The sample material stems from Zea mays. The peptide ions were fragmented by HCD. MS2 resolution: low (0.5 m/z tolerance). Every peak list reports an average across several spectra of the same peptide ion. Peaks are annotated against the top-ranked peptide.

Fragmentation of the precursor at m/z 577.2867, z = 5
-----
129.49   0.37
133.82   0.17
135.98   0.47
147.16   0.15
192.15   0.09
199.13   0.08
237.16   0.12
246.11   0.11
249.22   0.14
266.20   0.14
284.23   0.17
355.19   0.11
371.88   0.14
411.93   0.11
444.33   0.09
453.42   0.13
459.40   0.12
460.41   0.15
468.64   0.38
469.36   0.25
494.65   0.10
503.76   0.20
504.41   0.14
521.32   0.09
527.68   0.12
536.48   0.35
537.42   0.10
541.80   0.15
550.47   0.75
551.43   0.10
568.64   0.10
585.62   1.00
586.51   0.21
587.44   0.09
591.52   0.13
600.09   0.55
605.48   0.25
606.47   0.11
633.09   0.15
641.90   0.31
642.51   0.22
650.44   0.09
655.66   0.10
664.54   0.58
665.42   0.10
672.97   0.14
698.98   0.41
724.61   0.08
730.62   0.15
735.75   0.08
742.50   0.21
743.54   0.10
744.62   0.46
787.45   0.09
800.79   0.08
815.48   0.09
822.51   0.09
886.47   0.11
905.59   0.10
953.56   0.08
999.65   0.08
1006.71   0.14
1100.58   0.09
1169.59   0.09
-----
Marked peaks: {"135.98": "Imm-Y", "147.16": "y1", "284.23": "y2", "355.19": "y3", "371.88": "y6++", "411.93": "b7++", "453.42": "y7++", "550.47": "b9++", "585.62": "y9++", "600.09": "b10++", "605.48": "y5", "606.47": "y5 isotope", "641.90": "y10++", "664.54": "b11++", "742.50": "y6", "743.54": "y6 isotope", "744.62": "b12++", "822.51": "b7", "905.59": "y7", "1006.71": "y8", "1169.59": "y9"}
Putative peptide: KVDDINHNYVEC(+57.02)LLYTYHHLAHK, 99%
Chemical formula: C130H192N36O37S | Bond coverage: 14 of 22